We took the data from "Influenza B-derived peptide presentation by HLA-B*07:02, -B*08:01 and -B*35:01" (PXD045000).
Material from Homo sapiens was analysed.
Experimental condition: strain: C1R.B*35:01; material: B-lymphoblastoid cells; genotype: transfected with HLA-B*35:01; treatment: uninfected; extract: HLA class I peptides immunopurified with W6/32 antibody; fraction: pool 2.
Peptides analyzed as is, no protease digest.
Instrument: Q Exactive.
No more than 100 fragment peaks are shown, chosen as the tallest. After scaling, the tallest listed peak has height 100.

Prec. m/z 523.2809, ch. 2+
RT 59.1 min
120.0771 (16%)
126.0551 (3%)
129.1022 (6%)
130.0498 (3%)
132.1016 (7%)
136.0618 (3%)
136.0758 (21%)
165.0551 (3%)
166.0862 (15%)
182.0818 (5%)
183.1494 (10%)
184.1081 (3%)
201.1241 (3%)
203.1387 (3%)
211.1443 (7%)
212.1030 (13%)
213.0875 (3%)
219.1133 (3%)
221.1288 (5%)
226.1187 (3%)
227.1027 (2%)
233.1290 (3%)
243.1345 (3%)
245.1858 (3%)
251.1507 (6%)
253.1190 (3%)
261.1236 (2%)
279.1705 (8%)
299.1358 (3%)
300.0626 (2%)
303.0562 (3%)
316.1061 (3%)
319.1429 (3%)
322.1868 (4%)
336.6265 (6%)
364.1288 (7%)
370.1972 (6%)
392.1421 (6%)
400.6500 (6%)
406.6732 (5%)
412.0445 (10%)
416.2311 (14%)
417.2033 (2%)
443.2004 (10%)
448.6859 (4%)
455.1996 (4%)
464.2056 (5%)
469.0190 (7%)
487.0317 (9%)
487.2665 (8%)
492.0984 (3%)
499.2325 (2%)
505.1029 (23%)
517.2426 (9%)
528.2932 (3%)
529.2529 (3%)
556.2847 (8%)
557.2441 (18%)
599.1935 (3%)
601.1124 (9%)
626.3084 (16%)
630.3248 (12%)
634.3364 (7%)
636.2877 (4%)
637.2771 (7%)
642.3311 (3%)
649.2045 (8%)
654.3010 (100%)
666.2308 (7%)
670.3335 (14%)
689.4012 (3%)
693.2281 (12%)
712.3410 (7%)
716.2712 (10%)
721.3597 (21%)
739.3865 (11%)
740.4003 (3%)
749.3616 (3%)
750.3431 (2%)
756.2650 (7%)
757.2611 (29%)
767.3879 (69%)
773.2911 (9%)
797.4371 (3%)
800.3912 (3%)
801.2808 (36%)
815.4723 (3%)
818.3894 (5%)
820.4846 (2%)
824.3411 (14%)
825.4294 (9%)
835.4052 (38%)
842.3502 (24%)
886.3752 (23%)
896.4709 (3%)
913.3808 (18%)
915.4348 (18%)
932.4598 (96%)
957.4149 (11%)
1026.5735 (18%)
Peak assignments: 166.0862 y1, 279.1705 y2, 416.2311 y3, 487.2665 y4, 634.3364 y5, 721.3597 y6, 835.4052 y7, 932.4598 y8, 211.1443 b2, 630.3248 b6, 767.3879 b7, 818.3894 y7-NH3, 915.4348 y8-NH3, 183.1494 a2, 739.3865 a7, 299.1358 int PNS, 322.1868 int AHI, 443.2004 int SFAH, 517.2426 int PNSFA, 654.3010 int PNSFAH
Assignment: IPNSFAHIF - 0.99
Molecular formula: C51H72N12O12 | Calculated monoisotopic mass: 1044.5393 Da | Error: +7.6 ppm | Intensity explained: 44% | Backbone bonds with an ion: 8 of 8 | Protein match: Kinesin-like protein KIF3A (KIF3A, Q9Y496) | Location: 123-131 | Protein's organism: Homo sapiens | Measured neutral mass: 1044.547 Da